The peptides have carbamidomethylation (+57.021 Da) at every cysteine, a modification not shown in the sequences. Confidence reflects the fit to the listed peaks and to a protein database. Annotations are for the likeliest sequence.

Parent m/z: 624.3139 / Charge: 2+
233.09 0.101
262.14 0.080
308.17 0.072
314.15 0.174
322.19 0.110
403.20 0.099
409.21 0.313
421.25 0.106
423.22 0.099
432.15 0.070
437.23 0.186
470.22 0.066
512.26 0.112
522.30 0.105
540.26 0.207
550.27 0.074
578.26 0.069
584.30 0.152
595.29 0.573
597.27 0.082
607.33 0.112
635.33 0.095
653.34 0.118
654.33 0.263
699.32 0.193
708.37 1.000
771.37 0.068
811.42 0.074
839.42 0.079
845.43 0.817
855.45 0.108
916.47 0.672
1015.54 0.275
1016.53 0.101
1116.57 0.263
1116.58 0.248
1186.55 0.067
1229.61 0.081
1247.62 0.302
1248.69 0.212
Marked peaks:
- y2+ +DK, 262.14
- y3+ +F, 409.21
- y4+ +W, 595.29
- y5+ +L, 708.37
- y6+ +H, 845.43
- y6++, 423.22
- y7+ +A, 916.47
- y8+ +V, 1015.54
- y9+ +T, 1116.58
- b2+ +MT, 233.09
- b4+ +VA, 403.20
- b5+ +H, 540.26
- b6+ +L, 653.34
- b7+ +W, 839.42
- y4-NH3+, 578.26
- b3-H2O+, 314.15
- b6-H2O+, 635.33
- a5+, 512.26
- a7+, 811.42
- prec+, 1247.62
- int. AHL, 322.19
- int. VAHL, 421.25
- int. HLW, 437.23
- int. HLWF, 584.30
Top hit: MTVAHLWFDK
Confidence in the match: 99%
PTMs: none
Calculated mass: 1246.6169 Da
Mass error: -2.9 ppm
Intensity explained: 76%
Cleavages seen: 8 of 9
Source protein: Sodium/potassium-transporting ATPase subunit alpha-4 (Atp1a4, Q9WV27)
Residues: 396-405
Species: Mus musculus

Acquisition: Derived from Mus musculus. Sample details: material: sperm from caudal epididymis; time: 8 weeks old; multiplexed genotypes: Tmem232 knockout and wild type. Proteolysis was carried out with trypsin. The instrument in this experiment was timsTOF Pro. The software merged each recognised isotope cluster into one peak at charge 1.